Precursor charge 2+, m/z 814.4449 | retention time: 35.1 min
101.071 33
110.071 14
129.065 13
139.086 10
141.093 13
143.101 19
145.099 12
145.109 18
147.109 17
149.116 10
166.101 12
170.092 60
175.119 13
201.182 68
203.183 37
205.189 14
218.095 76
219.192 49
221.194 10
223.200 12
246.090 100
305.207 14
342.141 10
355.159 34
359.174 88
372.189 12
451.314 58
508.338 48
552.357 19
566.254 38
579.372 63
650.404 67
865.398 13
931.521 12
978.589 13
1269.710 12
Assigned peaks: 451.31 = y1, 508.34 = y2, 579.37 = y3, 650.40 = y4, 978.59 = y7, 1269.71 = y10, 246.09 = b2, 359.17 = b3, 865.40 = b8, 342.14 = b3-NH3, 218.10 = a2, 101.07 = internal AG-CO, 129.07 = internal AG
Proposed peptides:
#1 NMLFSGTNIAAGK[iTRAQ8plex] [near certain]
Molecular formula: C64[13C]7H118N19[15N]O21S
Mass error: +2.8 ppm
Observed mass: 1626.875 Da
Order taken from the database: N1-M2, F4-G6, T7-N8

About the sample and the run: The proteins were cleaved with trypsin. Instrument for these spectra: Q Exactive.